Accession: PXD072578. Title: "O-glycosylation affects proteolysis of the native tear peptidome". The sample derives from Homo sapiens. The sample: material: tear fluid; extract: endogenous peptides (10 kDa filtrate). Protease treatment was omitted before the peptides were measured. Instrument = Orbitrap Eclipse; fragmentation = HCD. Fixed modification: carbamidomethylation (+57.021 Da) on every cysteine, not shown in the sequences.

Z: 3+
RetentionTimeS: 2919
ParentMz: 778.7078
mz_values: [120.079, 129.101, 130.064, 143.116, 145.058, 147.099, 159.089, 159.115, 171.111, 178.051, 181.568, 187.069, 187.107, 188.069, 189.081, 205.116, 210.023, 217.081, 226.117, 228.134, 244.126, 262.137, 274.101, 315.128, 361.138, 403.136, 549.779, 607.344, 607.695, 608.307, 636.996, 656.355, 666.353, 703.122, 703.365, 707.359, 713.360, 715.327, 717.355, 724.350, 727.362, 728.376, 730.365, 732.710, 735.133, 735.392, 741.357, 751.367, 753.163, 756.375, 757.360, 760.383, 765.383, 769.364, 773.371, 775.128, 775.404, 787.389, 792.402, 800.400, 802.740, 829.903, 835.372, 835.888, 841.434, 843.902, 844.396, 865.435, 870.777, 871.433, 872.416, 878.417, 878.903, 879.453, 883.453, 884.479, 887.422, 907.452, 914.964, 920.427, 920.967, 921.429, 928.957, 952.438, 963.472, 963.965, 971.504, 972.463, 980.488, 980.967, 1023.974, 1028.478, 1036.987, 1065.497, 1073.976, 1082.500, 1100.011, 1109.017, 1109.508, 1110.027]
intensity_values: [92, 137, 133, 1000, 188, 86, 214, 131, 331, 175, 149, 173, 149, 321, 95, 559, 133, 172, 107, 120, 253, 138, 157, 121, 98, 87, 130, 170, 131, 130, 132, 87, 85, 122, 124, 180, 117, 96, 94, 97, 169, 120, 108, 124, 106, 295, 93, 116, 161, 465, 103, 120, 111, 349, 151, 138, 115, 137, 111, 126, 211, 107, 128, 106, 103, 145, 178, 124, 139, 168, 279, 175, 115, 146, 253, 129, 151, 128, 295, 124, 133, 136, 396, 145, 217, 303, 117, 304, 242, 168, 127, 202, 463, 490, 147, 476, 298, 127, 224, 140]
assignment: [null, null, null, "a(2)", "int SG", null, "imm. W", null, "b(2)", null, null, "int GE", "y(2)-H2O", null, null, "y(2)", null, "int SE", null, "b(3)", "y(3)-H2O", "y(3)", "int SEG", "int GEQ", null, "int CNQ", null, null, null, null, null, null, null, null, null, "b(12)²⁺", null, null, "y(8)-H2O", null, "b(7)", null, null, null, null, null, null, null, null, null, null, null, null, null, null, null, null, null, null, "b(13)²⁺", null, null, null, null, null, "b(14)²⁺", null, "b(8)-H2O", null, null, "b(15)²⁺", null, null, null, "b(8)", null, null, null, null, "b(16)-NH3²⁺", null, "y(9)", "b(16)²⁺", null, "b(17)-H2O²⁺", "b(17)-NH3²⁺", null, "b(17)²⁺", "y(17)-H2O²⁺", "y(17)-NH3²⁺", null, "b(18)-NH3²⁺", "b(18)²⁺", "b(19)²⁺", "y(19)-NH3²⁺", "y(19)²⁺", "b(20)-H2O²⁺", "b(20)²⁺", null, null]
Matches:
1. AVGEQELRKCNQWSGLSEGSV (confident)
Mods: only the fixed ones; Mass error: -2.3 ppm; Share of listed intensity explained: 50%; Bonds covered: 13 of 20; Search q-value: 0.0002; Protein match: Lactotransferrin (LTF, P02788); Observed mass: 2333.102 Da